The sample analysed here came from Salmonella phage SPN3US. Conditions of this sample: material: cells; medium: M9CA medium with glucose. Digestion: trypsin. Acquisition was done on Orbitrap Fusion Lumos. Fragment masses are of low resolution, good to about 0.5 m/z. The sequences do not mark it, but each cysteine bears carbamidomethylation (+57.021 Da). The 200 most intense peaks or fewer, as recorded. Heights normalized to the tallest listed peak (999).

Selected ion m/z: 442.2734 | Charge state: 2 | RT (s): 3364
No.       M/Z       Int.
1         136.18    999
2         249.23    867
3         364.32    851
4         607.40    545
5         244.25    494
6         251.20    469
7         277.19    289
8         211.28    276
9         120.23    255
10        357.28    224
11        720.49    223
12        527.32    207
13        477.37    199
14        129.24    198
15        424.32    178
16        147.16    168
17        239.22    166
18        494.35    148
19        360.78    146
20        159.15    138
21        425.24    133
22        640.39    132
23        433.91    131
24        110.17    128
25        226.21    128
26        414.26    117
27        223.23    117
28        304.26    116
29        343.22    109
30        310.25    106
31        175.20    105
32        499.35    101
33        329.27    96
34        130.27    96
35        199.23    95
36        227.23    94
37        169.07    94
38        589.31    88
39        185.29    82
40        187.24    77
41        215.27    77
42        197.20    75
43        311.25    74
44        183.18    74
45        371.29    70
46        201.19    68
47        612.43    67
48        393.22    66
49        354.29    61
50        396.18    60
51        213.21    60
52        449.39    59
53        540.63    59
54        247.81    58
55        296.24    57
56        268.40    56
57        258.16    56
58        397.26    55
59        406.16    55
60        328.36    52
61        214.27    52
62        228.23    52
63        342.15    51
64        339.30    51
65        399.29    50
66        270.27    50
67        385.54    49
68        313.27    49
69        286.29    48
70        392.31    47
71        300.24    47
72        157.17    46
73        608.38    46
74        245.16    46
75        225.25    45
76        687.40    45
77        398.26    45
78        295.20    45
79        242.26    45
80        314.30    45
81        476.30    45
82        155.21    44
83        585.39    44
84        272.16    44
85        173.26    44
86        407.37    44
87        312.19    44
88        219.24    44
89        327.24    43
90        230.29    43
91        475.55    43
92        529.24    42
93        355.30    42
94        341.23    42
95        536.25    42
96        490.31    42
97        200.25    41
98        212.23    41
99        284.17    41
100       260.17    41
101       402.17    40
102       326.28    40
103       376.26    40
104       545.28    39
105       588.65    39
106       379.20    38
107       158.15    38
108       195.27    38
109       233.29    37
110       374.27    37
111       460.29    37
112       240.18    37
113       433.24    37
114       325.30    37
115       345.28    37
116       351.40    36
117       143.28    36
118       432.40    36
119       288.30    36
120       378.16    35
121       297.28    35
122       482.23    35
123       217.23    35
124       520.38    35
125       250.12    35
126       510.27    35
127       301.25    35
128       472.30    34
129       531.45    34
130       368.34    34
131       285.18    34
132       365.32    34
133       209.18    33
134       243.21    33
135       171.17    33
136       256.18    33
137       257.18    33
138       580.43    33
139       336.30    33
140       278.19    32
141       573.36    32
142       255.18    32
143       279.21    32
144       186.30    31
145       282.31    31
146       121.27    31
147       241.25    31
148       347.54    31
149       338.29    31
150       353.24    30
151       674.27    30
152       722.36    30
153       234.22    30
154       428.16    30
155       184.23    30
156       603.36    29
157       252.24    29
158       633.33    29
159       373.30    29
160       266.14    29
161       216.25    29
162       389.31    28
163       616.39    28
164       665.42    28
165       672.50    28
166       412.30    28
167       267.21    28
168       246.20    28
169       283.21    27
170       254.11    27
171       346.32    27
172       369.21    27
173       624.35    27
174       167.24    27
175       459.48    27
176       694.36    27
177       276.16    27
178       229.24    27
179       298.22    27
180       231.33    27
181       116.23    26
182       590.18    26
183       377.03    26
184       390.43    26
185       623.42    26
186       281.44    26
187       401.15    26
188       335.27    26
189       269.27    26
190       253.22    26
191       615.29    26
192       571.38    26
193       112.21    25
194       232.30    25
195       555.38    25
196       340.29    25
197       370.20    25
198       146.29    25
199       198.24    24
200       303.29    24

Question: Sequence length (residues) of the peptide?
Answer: A total of 7 residues.

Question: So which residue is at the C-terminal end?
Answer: That is lysine (K).

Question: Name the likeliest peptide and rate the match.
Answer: YLLHIPK
P(correct): 99%

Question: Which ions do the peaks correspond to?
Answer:
imm(H) 110.17
y(1) 147.16
y(2)-H2O 226.21
y(2) 244.25
a(2) 249.23
b(2) 277.19
y(5)^2+ 304.26
y(3) 357.28
y(6)^2+ 360.78
y(4) 494.35
a(4) 499.35
b(4) 527.32
y(5) 607.40
y(5) 13C 608.38
b(5) 640.39
y(6) 720.49

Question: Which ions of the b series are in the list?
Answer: b2, b4 and b5.